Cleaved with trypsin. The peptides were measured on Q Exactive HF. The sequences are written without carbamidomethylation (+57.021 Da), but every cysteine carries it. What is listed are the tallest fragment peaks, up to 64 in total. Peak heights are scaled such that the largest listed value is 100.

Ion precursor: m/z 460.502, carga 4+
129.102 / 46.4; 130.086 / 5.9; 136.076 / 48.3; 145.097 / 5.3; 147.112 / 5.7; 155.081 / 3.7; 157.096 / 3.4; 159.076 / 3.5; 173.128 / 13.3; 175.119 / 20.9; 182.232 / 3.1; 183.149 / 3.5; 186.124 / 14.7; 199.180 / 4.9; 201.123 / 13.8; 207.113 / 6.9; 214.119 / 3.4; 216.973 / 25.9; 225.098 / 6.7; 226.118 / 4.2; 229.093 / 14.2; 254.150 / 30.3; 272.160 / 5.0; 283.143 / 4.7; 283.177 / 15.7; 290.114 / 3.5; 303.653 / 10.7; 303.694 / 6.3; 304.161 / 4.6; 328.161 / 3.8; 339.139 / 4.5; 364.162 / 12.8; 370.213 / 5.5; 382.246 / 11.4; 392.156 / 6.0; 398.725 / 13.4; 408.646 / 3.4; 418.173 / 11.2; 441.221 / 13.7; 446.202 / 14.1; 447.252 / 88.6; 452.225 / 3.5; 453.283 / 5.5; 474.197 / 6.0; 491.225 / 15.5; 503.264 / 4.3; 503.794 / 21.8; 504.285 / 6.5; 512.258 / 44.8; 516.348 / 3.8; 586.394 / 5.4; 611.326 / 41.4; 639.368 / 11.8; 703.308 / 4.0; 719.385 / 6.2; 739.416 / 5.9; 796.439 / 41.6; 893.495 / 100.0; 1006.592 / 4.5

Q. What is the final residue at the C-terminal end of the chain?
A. R = arginine.

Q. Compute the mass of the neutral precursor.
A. A neutral mass of 1837.979 Da follows from (m/z − 1.00728) × 4.

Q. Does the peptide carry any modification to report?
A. None.

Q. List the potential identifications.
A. VGGNYAASLLPGKVAHER
Confidence: high

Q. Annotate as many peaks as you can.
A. 175.119 is y1, 304.161 is y2, 441.221 is y3, 512.258 is y4, 611.326 is y5, 739.416 is y6, 370.213 is y6++, 796.439 is y7, 398.725 is y7++, 893.495 is y8, 447.252 is y8++, 503.794 is y9++, 639.368 is y12++, 157.096 is b2, 214.119 is b3, 328.161 is b4, 491.225 is b5, 474.197 is b5-NH3, 703.308 is b8-NH3, 129.102 is a2, 186.124 is a3, 155.081 is int PG, 159.076 is int AS, 173.128 is int SL-CO, 201.123 is int SL, 229.093 is int GGN, 254.150 is int ASL-H2O, 272.160 is int ASL, 283.177 is int PGK, 382.246 is int PGKV, 392.156 is int GGNY, 453.283 is int PGKVA, 136.076 is imm. Y

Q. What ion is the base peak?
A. The signal at m/z 893.495 corresponds to y8, namely the last 8 residues (PGKVAHER), charge 1+.

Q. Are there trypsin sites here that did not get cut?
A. Missed cleavage count: 1; located after K13.

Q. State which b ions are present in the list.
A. b2, b3, b4 and b5.